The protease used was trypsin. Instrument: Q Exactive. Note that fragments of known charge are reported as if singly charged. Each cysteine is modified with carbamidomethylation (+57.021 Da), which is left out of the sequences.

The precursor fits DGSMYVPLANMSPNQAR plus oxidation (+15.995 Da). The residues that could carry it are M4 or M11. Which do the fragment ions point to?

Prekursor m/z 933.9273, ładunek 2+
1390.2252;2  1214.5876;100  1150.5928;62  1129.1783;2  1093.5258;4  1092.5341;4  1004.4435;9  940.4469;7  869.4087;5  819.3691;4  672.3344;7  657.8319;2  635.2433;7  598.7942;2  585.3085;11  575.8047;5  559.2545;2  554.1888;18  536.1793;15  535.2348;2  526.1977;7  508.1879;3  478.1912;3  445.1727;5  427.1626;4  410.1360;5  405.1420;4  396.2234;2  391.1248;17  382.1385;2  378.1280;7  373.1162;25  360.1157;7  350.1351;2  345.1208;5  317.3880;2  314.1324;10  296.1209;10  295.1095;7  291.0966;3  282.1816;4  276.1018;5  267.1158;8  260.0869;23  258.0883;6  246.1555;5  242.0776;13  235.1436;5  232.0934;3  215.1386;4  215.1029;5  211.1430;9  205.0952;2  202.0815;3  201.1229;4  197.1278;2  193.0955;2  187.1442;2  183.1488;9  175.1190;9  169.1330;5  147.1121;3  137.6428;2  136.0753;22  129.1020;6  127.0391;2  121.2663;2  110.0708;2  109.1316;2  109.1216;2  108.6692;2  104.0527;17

Position of the modification: M11. Written out: DGSMYVPLANM[+15.9949]SPNQAR. b4 at 391.1248, b5 at 554.1888 and y11 at 1214.5876 can be explained by M11 but not by M4.

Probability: 0.99
Annotated peaks: 175.12: y1 +R | 246.16: y2 +A | 585.31: y5 +PNQ | 672.33: y6 +S | 819.37: y7 +M[+15.9949] | 1004.44: y9 +AN | 1214.59: y11 +PL | 260.09: b3 +DGS | 391.12: b4 +M | 554.19: b5 +Y | 1150.59: y11-64 | 598.79: y11-18^2 | 242.08: b3-18 | 373.12: b4-18 | 536.18: b5-18 | 635.24: b6-18 | 232.09: a3 | 526.20: a5 | 169.13: int(VP-28) | 183.15: int(PL-28) | 197.13: int(VP) | 211.14: int(PL) | 258.09: int(GSM-18) | 267.12: int(MY-28) | 276.10: int(GSM) | 282.18: int(PLA) | 295.11: int(MY) | 382.14: int(SMY) | 396.22: int(PLAN) | 104.05: imm(M) | 136.08: imm(Y)